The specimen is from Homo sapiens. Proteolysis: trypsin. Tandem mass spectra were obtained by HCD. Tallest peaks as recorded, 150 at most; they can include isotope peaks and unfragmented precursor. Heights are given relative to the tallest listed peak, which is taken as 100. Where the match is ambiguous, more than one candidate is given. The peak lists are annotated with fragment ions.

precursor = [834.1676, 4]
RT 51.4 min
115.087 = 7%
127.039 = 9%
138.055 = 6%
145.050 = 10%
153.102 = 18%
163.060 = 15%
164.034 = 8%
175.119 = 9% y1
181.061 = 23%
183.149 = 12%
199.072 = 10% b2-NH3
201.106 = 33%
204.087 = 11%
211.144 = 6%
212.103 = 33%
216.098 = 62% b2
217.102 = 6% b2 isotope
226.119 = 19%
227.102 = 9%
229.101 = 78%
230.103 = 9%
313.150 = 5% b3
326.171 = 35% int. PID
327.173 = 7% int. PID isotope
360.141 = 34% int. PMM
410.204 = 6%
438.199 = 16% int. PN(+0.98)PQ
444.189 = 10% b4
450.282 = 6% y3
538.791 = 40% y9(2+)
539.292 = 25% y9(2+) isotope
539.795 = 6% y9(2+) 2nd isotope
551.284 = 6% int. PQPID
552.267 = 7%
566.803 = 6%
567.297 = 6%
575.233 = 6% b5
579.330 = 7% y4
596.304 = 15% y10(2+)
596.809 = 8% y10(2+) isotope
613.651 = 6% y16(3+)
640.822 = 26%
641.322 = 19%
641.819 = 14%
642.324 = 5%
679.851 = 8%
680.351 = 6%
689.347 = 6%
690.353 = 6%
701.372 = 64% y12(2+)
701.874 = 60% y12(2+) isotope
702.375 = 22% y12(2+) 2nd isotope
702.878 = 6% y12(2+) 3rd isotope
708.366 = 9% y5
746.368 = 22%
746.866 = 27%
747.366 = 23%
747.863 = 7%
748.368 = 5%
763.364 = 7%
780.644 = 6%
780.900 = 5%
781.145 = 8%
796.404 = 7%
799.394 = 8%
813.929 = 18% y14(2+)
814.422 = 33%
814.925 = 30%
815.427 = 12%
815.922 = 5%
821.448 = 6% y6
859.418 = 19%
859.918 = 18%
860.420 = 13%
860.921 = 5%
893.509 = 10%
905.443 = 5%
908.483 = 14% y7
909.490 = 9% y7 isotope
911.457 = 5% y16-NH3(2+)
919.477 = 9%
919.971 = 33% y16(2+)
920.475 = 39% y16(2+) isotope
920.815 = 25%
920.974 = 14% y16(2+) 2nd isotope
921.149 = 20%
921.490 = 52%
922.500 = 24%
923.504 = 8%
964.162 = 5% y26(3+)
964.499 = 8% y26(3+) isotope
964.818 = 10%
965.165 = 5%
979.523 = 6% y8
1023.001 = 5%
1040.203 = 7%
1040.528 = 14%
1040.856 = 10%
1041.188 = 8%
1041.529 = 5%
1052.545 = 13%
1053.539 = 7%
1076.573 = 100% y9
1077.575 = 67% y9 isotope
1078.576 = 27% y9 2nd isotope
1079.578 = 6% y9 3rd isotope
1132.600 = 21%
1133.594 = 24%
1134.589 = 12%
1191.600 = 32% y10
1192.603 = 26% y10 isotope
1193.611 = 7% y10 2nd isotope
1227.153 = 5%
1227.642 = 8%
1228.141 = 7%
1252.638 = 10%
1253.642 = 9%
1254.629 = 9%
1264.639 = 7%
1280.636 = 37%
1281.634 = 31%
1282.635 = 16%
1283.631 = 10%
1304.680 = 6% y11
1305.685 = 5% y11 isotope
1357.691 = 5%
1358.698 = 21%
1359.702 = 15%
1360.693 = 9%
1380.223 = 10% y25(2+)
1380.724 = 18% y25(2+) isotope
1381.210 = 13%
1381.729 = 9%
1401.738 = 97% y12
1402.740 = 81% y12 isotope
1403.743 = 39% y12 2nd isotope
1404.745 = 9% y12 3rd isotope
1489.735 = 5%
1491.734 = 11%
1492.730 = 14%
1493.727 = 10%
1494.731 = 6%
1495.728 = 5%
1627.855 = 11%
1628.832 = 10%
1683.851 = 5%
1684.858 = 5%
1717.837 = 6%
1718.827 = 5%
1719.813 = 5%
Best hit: SQPMMPVSRPMGPVPN(+0.98)PQPIDPASLEEFKR - 60%; SQPMMPVSRPMGPVPNPQ(+0.98)PIDPASLEEFKR - 30%; SQPMMPVSRPMGPVPNPQPIDPASLEEFKR with an M+1 precursor - 5%
Neutral mass: 3332.641 Da